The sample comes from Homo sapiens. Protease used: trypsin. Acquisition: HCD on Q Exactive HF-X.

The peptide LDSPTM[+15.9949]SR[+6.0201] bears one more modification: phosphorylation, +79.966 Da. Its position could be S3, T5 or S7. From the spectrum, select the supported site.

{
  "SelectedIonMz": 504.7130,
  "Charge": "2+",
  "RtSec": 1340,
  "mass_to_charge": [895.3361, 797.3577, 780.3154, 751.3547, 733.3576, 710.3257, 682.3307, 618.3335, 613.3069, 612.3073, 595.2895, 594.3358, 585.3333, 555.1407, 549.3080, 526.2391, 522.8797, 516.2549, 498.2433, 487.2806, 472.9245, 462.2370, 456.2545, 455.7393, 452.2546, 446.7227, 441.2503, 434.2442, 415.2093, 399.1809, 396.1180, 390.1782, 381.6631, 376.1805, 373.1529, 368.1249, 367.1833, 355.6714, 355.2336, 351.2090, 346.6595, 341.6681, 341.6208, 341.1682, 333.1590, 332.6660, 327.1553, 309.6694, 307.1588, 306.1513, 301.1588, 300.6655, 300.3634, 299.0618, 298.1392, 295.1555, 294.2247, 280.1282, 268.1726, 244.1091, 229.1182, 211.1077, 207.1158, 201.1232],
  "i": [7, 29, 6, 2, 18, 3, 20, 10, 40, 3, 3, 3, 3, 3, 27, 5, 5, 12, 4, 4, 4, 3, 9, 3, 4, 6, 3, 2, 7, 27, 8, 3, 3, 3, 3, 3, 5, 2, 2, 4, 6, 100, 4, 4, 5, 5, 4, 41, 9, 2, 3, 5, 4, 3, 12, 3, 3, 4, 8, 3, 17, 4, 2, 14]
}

The modified residue is S3: LDS[+79.9663]PTM[+15.9949]SR[+6.0201]. The ions y5++ at 307.1588, y4 at 516.2549 and y5 at 613.3069 fit S3 and not T5. Ion evidence (y5++ at 307.1588, y4 at 516.2549 and y5 at 613.3069) fits S3, not S7.

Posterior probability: 99%
What each peak is:
201.1232  a2
211.1077  b2-H2O
229.1182  b2
268.1726  y2
298.1392  b3-H3PO4
307.1588  y5++
341.6681  y6-H3PO4++
351.2090  y3-CH4SO
368.1249  a3
396.1180  b3
399.1809  y7-H3PO4++
415.2093  y3
452.2546  y4-CH4SO
498.2433  y4-H2O
516.2549  y4
549.3080  y5-CH4SO
595.2895  y5-H2O
613.3069  y5
682.3307  y6-H3PO4
780.3154  y6
797.3577  y7-H3PO4
895.3361  y7